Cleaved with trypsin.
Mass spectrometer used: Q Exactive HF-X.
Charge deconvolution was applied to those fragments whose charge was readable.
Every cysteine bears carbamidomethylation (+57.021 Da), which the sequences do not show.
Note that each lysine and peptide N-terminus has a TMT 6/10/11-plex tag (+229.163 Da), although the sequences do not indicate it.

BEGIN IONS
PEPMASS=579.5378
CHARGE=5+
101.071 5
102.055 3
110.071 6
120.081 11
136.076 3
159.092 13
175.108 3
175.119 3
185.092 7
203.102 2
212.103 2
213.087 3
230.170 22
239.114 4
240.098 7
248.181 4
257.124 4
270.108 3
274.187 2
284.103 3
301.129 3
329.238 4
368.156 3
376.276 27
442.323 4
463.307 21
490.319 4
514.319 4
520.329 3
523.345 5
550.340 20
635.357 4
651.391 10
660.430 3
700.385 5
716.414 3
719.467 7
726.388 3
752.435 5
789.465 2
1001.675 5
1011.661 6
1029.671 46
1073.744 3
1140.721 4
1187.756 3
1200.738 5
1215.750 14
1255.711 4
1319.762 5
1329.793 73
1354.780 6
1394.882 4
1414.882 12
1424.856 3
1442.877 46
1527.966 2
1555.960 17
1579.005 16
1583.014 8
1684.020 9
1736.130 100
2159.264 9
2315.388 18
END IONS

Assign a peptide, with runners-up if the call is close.
VLETKWNLLQQQTTTTSSK, probability 0.99

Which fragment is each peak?
1329.793 b7, 1029.671 b5, 1442.877 b8, 376.276 y1, 230.170 whole tag, 463.307 y2, 550.340 y3, 1555.960 b9, 1215.750 b6, 159.092 W immonium, 1414.882 a8, 651.391 y4, 1684.020 b10, 185.092 int(TT-18), 1011.661 b5-18, 101.071 Q immonium, 752.435 y5, 1001.675 a5, 442.323 b2, 257.124 int(QQ), 329.238 b1, 102.055 E immonium, 1187.756 a6, 301.129 int(WN), 175.108 int(TT-28), 1424.856 b8-18, 1527.966 a9, 203.102 int(TT)